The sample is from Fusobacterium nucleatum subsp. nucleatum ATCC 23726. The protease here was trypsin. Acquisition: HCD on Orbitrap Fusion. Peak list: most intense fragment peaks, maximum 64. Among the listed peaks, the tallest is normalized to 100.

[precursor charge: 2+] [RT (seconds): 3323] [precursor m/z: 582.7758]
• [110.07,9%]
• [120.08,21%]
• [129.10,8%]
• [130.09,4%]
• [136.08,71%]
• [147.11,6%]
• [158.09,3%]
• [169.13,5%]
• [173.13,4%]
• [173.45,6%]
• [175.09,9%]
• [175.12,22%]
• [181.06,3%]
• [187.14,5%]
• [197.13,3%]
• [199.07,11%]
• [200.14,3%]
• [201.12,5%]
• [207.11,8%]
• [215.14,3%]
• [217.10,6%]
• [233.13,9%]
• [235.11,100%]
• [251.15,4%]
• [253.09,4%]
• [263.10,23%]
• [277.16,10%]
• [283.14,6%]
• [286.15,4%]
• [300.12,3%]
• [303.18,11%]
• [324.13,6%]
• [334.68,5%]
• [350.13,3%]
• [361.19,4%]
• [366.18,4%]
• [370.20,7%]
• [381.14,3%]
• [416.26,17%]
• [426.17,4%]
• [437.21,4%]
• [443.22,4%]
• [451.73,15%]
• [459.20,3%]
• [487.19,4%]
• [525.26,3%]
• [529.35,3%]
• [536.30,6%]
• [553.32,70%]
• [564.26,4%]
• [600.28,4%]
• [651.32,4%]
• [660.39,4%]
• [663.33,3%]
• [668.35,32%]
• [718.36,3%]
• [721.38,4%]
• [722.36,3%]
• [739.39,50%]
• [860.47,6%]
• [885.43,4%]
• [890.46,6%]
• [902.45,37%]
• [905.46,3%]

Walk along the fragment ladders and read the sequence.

The 2+ precursor at m/z 582.7758 corresponds to a neutral mass of 1163.537 Da.

y ladder as read from the C-terminus, with water plus a proton (19.018) as the base:
y1 175.12: +156.10 = R
y2 303.18: +128.06 = Q
y3 416.26: +113.08 = L/I
y4 553.32: +137.06 = H
y5 668.35: +115.03 = D
y6 739.39: +71.04 = A
y7 902.45: +163.06 = Y
From the last y ion up to MH+: 262.09 = a gap that may be D + F, or M + M (this step gives no order)

Starting from a proton (1.007), the b series reads from the N-terminus:
b2 263.10: +262.09 = a gap that may be D + F, or M + M (this step gives no order)
b3 426.17: +163.07 = Y

The steps fix <gap 262.09>YADHLQR, where a mass stands for residues that they leave open. Each L may be isoleucine.

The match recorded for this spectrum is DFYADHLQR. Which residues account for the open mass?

Gap 262.09 -> DF (262.095)
Peptide mass: 1163.536 Da (calculated).

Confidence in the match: firm
Fragment matches: immonium H at 110.07, immonium F at 120.08, immonium Y at 136.08, y1-NH3 at 158.09, y1 at 175.12, a2 at 235.11, int HL at 251.15, int DH at 253.09, b2 at 263.10, y4^2 at 277.16, y2-NH3 at 286.15, y2 at 303.18, int ADH at 324.13, y5^2 at 334.68, int YAD at 350.13, y6-H2O^2 at 361.19, int DHL at 366.18, y6^2 at 370.20, y3 at 416.26, b3 at 426.17, int ADHL at 437.21, y7-NH3^2 at 443.22, y7^2 at 451.73, int YADH at 487.19, y8^2 at 525.26, y4-NH3 at 536.30, y4 at 553.32, y5-NH3 at 651.32, y5 at 668.35, y6-H2O at 721.38, y6-NH3 at 722.36, y6 at 739.39, y7-NH3 at 885.43, y7 at 902.45